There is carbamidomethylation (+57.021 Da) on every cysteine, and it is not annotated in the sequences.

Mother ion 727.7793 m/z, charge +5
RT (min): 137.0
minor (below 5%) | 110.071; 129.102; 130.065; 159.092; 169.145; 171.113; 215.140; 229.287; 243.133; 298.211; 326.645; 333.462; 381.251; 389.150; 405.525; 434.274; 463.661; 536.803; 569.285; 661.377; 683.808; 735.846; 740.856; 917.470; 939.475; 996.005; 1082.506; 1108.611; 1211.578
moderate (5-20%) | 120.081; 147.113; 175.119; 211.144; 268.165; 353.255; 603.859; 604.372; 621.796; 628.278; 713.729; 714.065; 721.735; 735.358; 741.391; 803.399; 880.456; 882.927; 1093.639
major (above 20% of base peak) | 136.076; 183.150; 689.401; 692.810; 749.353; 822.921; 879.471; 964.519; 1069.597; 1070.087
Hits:
  SCHTGLGRSAGWNIPIGLLYCDLPEPRKPLEK (prob. 0.90)
Matched intensity: 65%
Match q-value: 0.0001
Residues the ladder does not order: S1-N13, P15-I16, P24-E25, P26-E31
Explained peaks: 110.071: immonium H, 129.102: y1-H2O, 136.076: immonium Y, 147.113: y1, 159.092: immonium W, 171.113: GL internal, 183.150: IP-CO internal, 211.144: IP internal, 215.140: LE-CO internal, 243.133: LE internal, 268.165: PIG internal, 381.251: IPIG internal, 389.150: CDL internal, 434.274: y7²⁺, 603.859: y10²⁺, 661.377: y11²⁺, 683.808: b13-H2O²⁺, 692.810: b13²⁺, 741.391: y12²⁺, 749.353: b14²⁺, 822.921: y13²⁺, 879.471: y14²⁺, 882.927: b17²⁺, 939.475: b18²⁺, 964.519: y16²⁺, 996.005: b19²⁺, 1069.597: y18²⁺, 1093.639: y9

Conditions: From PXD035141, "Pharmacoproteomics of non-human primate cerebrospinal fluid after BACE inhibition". Origin (species): Macaca mulatta. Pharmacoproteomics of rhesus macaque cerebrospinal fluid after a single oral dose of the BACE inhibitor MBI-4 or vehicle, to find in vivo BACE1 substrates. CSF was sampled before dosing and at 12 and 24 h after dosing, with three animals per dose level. Recorded for this sample: material: cerebrospinal fluid. The proteins had been digested by trypsin. Acquisition: HCD on Q Exactive.